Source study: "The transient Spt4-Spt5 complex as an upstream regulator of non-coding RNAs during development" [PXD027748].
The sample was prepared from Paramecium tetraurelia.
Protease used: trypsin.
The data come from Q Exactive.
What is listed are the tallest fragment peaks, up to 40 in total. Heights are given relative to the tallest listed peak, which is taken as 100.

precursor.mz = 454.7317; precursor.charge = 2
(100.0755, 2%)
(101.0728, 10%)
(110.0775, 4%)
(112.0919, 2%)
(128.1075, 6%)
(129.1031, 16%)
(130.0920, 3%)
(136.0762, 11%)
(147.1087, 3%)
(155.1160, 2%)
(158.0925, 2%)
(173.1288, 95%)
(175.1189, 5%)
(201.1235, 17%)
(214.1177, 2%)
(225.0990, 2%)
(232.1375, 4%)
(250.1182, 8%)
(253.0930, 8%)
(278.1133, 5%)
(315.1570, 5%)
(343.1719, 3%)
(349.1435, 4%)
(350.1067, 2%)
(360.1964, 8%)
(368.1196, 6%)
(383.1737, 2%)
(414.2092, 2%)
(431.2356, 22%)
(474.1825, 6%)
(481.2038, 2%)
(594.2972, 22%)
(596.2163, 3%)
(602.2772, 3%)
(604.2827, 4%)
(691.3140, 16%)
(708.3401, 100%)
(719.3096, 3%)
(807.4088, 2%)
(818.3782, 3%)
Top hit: TVNYAQGR
Confidence in the match: high, 99%
Modified residues: none
Monoisotopic mass: 907.4512 Da
Explained intensity: 76%
Measured neutral mass: 907.449 Da
Annotation:
136.0762: Imm-Y
158.0925: y1-NH3
173.1288: a2
175.1189: y1
201.1235: b2
214.1177: int VN
232.1375: y2
250.1182: int NY-CO
278.1133: int NY
343.1719: y3-NH3
360.1964: y3
414.2092: y4-NH3
431.2356: y4
594.2972: y5
691.3140: y6-NH3
708.3401: y6
807.4088: y7